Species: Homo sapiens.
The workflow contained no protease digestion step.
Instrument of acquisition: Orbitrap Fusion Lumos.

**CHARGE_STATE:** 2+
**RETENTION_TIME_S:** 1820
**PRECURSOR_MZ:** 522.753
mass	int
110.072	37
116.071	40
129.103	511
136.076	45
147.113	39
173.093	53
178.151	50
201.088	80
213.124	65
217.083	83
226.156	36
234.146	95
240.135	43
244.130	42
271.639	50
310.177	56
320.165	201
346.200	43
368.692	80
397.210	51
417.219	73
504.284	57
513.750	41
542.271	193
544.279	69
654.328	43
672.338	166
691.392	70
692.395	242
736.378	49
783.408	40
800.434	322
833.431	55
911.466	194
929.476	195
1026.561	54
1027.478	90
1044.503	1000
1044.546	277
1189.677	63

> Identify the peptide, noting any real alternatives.
DEKQFYSK (prob. 0.99)

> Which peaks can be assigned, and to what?
ion	m/z
parent	1044.503
y(1)-H2O	129.103
y(6)	800.434
y(7)	929.476
y(7)-H2O	911.466
y(5)	672.338
y(2)	234.146
a(2)	217.083
y(4)	544.279
y(3)	397.210
Y immonium	136.076
y(5)-H2O	654.328
parent-H2O++	513.750
y(6)-NH3	783.408
y(1)	147.113

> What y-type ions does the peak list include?
y1, y2, y3, y4, y5, y6 and y7.

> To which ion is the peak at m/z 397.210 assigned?
Peak m/z 397.210 -> y(3): the last 3 residues (YSK), charge 1+.

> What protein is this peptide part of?
N-terminal Xaa-Pro-Lys N-methyltransferase 1 (NTMT1, Q9BV86), residues 8 to 15.